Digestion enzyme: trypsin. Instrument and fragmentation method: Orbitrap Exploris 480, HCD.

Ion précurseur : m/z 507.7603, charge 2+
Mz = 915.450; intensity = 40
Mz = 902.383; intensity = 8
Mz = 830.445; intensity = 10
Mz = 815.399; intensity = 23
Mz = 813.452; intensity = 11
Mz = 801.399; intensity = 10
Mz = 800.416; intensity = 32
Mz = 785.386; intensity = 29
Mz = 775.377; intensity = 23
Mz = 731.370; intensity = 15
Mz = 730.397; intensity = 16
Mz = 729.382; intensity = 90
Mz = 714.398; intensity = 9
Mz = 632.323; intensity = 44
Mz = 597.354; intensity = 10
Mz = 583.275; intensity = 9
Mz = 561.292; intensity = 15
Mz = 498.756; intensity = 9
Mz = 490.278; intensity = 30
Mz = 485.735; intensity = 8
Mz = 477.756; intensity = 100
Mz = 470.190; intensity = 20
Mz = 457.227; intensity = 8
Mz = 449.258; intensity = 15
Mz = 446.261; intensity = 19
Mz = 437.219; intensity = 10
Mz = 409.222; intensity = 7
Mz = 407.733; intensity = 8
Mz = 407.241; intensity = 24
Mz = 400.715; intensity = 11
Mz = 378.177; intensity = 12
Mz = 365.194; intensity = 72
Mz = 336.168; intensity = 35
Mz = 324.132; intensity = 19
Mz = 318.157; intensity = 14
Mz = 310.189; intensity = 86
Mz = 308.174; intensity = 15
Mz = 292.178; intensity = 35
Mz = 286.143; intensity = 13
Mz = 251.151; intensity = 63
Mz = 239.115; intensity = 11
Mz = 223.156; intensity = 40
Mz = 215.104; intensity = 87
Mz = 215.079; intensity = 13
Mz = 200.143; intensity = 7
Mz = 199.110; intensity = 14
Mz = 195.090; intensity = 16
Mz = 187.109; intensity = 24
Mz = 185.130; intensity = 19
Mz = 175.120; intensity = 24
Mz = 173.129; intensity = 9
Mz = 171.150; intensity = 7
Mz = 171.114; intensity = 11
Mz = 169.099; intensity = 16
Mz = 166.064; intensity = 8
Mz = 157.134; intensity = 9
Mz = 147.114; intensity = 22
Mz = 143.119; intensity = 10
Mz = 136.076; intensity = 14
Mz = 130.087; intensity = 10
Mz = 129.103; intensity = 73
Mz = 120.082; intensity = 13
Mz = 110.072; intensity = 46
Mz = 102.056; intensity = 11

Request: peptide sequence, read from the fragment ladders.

The precursor is at m/z 507.7603, its charge is 2+, and its neutral mass is 1013.506 Da.

y ions: C-terminus first, starting mass water plus a proton (19.018):
y1 147.114: +128.096 = K
y 446.261: +299.147 = a gap that may be L/I + W (this step gives no order)
y 561.292: +115.031 = D
y 632.323: +71.031 = A
y 729.382: +97.059 = P
y 800.416: +71.034 = A
y 915.450: +115.034 = D
Going from the last y ion to the whole peptide (MH+): 99.06 = V

From the N-terminus, the b series, with one proton (1.007) as its origin:
b2 215.104: +214.097 = a gap that may be D + V (this step gives no order)
b3 286.143: +71.039 = A

Putting the steps together: VDAPAD[299.147 Da]K. This is not a full sequence.

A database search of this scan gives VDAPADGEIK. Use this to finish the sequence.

299.147 Da is GEI, whose residues add up to 299.148.
The peptide's calculated mass is 1013.503 Da.

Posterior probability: 99%
Marked peaks:
mz,ion
102.06,imm(E)
129.10,y1-H2O+
130.09,y1-NH3+
147.11,y1+
187.11,a2+
215.10,b2+
286.14,b3+
365.19,y7++
400.72,y8++
446.26,y4+
470.19,internal-PADGE
498.76,precursor-H2O++
561.29,y5+
583.28,internal-PADGEI
632.32,y6+
729.38,y7+
800.42,y8+
915.45,y9+